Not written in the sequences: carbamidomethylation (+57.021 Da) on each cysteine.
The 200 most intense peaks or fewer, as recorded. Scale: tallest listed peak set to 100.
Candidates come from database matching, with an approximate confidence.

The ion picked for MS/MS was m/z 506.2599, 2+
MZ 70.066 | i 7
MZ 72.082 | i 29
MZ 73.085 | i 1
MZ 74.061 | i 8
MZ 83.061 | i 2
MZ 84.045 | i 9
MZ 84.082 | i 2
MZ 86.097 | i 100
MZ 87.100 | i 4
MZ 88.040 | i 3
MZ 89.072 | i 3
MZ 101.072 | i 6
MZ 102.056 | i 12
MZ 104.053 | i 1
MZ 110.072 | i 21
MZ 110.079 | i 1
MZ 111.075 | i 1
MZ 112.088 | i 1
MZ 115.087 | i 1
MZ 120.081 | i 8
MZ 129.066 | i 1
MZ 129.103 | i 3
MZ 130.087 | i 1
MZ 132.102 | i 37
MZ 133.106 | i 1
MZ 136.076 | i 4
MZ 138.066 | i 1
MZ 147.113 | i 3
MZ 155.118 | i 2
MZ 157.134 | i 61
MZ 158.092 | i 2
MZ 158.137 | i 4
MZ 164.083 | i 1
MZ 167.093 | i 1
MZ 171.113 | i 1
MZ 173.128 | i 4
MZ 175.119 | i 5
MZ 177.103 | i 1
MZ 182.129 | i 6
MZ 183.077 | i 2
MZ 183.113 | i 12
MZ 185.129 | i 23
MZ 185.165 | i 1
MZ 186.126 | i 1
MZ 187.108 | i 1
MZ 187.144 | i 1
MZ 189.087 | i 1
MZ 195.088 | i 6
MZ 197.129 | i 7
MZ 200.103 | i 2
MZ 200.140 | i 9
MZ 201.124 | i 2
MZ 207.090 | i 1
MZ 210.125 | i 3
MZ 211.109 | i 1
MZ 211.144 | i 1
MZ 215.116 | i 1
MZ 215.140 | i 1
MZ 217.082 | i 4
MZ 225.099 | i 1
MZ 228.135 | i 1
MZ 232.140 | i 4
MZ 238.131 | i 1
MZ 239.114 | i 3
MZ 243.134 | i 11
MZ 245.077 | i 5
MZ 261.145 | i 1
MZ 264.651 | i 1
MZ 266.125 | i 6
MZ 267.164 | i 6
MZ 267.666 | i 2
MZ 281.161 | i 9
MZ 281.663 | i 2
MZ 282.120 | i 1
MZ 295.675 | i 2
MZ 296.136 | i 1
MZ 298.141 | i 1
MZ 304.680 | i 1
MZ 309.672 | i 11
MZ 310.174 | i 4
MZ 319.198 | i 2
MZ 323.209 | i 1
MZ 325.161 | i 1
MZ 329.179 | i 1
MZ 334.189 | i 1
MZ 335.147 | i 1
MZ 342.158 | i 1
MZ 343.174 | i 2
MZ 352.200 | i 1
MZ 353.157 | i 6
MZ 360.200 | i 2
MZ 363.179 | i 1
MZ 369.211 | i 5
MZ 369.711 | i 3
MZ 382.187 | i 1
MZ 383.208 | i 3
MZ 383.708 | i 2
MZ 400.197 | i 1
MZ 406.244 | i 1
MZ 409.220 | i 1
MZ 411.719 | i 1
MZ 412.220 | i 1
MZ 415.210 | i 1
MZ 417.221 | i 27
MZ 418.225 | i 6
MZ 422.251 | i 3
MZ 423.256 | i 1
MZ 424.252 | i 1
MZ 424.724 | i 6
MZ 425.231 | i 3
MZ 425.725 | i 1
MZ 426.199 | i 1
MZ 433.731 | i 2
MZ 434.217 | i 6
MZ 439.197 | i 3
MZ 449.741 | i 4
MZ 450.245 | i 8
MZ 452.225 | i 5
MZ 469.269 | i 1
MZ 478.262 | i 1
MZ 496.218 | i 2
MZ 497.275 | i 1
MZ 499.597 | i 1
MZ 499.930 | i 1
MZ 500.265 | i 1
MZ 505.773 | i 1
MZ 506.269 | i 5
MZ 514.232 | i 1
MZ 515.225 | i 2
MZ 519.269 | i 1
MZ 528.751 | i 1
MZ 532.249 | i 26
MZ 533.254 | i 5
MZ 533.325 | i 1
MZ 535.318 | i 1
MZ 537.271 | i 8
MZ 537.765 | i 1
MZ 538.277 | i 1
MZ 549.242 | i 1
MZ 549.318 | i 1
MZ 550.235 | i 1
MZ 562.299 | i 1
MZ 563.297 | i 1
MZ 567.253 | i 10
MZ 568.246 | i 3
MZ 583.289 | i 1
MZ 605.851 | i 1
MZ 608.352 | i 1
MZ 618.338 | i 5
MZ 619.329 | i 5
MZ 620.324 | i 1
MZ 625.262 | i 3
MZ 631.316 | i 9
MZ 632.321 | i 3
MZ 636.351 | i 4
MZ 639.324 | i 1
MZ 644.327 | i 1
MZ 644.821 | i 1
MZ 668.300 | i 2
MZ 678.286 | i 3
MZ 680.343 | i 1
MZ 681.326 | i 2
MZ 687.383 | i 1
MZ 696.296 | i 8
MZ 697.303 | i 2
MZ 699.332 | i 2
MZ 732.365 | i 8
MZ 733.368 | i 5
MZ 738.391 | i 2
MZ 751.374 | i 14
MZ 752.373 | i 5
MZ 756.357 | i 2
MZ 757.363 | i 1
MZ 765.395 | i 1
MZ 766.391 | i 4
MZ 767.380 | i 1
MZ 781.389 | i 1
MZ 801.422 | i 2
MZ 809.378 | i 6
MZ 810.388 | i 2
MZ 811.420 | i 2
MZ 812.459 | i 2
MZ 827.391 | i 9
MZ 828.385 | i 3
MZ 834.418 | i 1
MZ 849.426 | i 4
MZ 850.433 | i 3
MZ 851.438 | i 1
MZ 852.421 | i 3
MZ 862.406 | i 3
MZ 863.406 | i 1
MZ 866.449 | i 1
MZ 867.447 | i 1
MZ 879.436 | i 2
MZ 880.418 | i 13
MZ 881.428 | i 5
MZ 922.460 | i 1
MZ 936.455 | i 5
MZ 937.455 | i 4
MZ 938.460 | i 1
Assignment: ALAGHSVDEI
Conf.: confident
Alternatives: n/a
Mods: none; Elemental formula: C43H70N12O16; Monoisotopic mass: 1010.5033 Da; Explained intensity: 54%; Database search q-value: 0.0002; Source protein: Chaperone protein HscA (hscA, Q7N228); Residues: 607-616; Residues the ladder does not order: A1-L2, S6-V7
Fragment matches: 72.082 is immonium V | 73.085 is immonium V isotope | 84.045 is immonium E-H2O | 86.097 is immonium L/I | 87.100 is immonium L/I isotope | 88.040 is immonium D | 101.072 is int(AG-CO) | 102.056 is immonium E | 110.072 is immonium H | 111.075 is immonium H isotope | 129.066 is int(AG) | 132.102 is y1 | 133.106 is y1 isotope | 157.134 is a2 | 158.137 is a2 isotope | 167.093 is int(GH-CO) | 185.129 is b2 | 187.108 is int(SV) | 195.088 is int(GH) | 207.090 is int(HS-H2O) | 217.082 is int(DE-CO) | 225.099 is int(HS) | 243.134 is y2-H2O | 245.077 is int(DE) | 261.145 is y2 | 266.125 is int(AGH) | 282.120 is int(GHS) | 309.672 is b7-H2O^2 | 310.174 is b7-H2O^2 isotope | 353.157 is int(AGHS) | 422.251 is a5 | 423.256 is a5 isotope | 439.197 is int(HSVD) | 450.245 is b5 | 519.269 is b6-H2O | 608.352 is a7 | 618.338 is b7-H2O | 636.351 is b7 | 681.326 is y6-H2O | 699.332 is y6 | 751.374 is b8 | 752.373 is b8 isotope | 756.357 is y7 | 757.363 is y7 isotope | 809.378 is y8-H2O | 810.388 is y8-H2O isotope | 827.391 is y8 | 828.385 is y8 isotope | 852.421 is a9 | 862.406 is b9-H2O | 863.406 is b9-H2O isotope | 880.418 is b9 | 881.428 is b9 isotope | 922.460 is y9-H2O
Probable co-eluting peptide: QVLTHGFTVDGQGR [z=3] - 175.119 is y1 | 228.135 is b2 | 232.140 is y2 | 360.200 is y3 | 417.221 is y4 | 532.249 is y5 | 631.316 is y6 | 732.365 is y7 | 879.436 is y8 | 936.455 is y9

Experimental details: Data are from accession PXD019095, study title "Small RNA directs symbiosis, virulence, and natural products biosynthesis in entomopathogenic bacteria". The specimen is from Photorhabdus laumondii. Digest: trypsin. The instrument used was Q Exactive.